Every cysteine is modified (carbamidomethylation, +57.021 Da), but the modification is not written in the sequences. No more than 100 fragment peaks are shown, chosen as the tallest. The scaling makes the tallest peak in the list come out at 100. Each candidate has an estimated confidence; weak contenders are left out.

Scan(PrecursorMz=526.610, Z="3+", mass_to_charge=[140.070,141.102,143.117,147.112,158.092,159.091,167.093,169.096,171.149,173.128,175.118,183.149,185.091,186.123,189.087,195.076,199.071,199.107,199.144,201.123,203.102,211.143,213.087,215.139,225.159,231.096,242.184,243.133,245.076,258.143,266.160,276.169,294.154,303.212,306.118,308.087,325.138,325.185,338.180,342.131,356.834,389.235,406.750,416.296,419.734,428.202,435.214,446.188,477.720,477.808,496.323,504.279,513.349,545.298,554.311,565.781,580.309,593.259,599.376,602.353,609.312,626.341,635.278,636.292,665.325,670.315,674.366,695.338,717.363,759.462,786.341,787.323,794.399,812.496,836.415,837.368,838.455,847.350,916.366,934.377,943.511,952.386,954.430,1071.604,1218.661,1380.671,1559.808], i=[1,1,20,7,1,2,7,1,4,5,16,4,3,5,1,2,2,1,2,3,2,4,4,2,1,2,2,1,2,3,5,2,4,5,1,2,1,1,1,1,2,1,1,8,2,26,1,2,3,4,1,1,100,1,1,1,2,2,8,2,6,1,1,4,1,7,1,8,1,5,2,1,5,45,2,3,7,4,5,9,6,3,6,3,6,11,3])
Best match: ETEFKDDSLPIKR (99%)
Elemental formula: C69H112N18O24
Calculated monoisotopic mass: 1576.8097 Da
Backbone bonds with an ion: 8 of 12
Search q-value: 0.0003
Peak labels: {"513.35": "y4", "175.12": "y1", "934.38": "b8-H2O", "416.30": "y3", "943.51": "y8", "303.21": "y2", "213.09": "b2-H2O", "847.35": "b7-H2O", "952.39": "b8", "1071.60": "y9", "446.19": "internal KDDS", "203.10": "a2", "231.10": "b2", "342.13": "b3-H2O", "496.32": "y4-NH3", "158.09": "y1-NH3", "674.37": "y11^2"}

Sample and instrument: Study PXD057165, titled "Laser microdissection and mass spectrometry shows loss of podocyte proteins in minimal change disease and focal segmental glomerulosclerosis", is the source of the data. The sample comes from Homo sapiens. Sample conditions: material: kidney glomeruli (laser-microdissected, FFPE biopsy); clinical group: control (time zero kidney transplant). Proteolytic enzyme: trypsin. MS instrument: Q Exactive.